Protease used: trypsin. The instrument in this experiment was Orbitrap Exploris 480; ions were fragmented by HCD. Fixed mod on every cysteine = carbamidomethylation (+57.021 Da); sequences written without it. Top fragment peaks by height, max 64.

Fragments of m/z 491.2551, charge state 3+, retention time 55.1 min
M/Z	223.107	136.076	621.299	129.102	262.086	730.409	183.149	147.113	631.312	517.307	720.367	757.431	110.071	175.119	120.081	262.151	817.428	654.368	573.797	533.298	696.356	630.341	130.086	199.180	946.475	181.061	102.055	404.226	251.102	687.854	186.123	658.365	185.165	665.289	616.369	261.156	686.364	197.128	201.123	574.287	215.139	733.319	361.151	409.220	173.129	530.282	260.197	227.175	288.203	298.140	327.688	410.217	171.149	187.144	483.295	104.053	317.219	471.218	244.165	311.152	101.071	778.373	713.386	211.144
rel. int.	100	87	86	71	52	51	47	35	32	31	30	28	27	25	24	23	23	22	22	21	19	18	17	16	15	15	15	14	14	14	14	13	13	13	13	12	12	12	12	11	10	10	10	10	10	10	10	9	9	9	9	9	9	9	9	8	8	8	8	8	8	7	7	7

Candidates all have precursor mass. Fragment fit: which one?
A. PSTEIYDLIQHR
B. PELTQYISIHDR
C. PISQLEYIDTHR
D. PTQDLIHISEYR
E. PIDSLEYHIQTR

E = PIDSLEYHIQTR.

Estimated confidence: 0.99
Ions assigned: y1 +R at 175.119 | y3 +QT at 404.226 | y4 +I at 517.307 | y5 +H at 654.368 | y5^2 at 327.688 | y6 +Y at 817.428 | y6^2 at 409.220 | y7 +E at 946.475 | y8^2 +L at 530.282 | y9^2 +S at 573.797 | y10^2 +D at 631.312 | y11^2 +I at 687.854 | b2 +PI at 211.144 | a2 at 183.149 | imm Q at 101.071 | imm E at 102.055 | imm H at 110.071 | imm Y at 136.076